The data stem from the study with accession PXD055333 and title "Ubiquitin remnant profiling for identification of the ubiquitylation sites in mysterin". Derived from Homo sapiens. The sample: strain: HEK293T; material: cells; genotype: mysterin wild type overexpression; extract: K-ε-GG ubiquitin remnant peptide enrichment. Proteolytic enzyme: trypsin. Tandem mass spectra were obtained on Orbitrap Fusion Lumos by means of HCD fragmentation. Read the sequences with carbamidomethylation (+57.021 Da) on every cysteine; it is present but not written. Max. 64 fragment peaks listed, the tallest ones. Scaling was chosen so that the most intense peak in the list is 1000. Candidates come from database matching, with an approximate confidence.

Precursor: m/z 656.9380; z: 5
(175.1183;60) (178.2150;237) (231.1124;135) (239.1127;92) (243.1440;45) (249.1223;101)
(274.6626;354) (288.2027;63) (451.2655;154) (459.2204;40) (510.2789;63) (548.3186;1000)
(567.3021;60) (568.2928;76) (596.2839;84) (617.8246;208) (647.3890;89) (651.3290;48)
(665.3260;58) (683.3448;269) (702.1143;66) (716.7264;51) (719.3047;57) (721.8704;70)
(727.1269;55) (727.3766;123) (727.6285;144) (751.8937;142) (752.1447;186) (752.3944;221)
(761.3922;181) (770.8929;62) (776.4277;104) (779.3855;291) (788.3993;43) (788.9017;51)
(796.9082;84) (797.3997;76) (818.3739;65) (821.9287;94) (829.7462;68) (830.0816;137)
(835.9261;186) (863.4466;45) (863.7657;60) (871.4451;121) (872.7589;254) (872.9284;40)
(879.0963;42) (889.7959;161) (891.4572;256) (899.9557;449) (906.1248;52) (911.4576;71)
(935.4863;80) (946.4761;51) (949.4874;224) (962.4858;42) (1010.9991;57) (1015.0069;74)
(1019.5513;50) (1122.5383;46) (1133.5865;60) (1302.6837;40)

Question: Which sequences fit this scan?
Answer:
1. EFVTHPK[GG]WAHLDIAGVMTNKDEVPYLR (prob. 99%)

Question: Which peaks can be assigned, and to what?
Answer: 175.1183 y1+, 239.1127 int TH, 243.1440 int NK, 249.1223 a2+, 274.6626 y4++, 288.2027 y2+, 451.2655 y3+, 459.2204 b4-H2O+, 510.2789 y8++, 548.3186 y4+, 567.3021 y9++, 596.2839 b5-H2O+, 617.8246 y10++, 647.3890 y5+, 665.3260 b10-H2O++, 683.3448 y11++, 721.8704 b11-H2O++, 761.3922 y13++, 776.4277 y6+, 779.3855 b12-H2O++, 796.9082 y14++, 797.3997 b20+++, 835.9261 b13-H2O++, 871.4451 b14-H2O++, 889.7959 y22+++, 891.4572 y7+, 899.9557 b15-H2O++, 935.4863 y23+++, 949.4874 b16-H2O++, 1015.0069 b17-H2O++, 1019.5513 y8+, 1122.5383 b8-NH3+, 1133.5865 y9+

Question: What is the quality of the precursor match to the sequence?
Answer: +1.1 ppm, based on a calculated m/z of 656.9373.

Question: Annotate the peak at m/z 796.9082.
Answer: The peak at m/z 796.9082 comes from y14++, that is, the last 14 residues (AGVMTNKDEVPYLR), charge 2+.

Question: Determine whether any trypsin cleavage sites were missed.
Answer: Yes; the enzyme missed 1, after K20.

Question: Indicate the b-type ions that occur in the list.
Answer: b20.